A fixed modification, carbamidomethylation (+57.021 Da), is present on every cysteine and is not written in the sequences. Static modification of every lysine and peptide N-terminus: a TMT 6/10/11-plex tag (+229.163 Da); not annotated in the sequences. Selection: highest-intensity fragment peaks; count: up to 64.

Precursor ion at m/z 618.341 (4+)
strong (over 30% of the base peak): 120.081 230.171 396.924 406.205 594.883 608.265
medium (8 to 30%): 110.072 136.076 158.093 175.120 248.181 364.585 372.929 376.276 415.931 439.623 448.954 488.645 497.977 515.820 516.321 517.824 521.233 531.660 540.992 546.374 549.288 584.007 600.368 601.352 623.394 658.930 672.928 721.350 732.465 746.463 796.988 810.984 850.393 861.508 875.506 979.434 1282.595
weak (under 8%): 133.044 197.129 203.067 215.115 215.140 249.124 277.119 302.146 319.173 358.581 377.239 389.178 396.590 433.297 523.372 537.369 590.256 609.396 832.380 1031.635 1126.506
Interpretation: KKEN(+0.98)GVFEEISN(+0.98)SSGR
Confidence in the match: almost certain
Close rivals: nothing close
Calculated monoisotopic mass: 2469.3320 Da; Intensity explained: 69%; Cleavages seen: 12 of 15; Organism: Mus musculus; Order not shown by the fragments: K1-E3, S14-G15
Fragment assignments: [(396.92, "b4 3+"), (608.27, "y6"), (406.21, "y4"), (594.88, "b4 2+"), (230.17, "whole tag"), (120.08, "imm F"), (721.35, "y7"), (810.98, "b8 2+"), (521.23, "y5"), (540.99, "b8 3+"), (623.39, "b5 2+"), (672.93, "b6 2+"), (850.39, "y8"), (875.51, "b9 2+"), (1282.60, "y12"), (497.98, "b7 3+"), (448.95, "b6 3+"), (746.46, "b7 2+"), (415.93, "b5 3+"), (175.12, "y1"), (158.09, "y1-NH3"), (584.01, "b9 3+"), (979.43, "y9"), (537.37, "b3 2+"), (358.58, "b3 3+"), (832.38, "y8-H2O"), (203.07, "internal SN(+0.98)"), (215.12, "y2-NH3"), (319.17, "y3"), (302.15, "y3-NH3"), (277.12, "internal FE"), (590.26, "y6-H2O"), (389.18, "y4-NH3"), (249.12, "internal FE-CO"), (1126.51, "y10")]

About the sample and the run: The biological source of the sample is Mus musculus. Conditions of this sample: strain: C57BL/6J; material: pancreatic islets.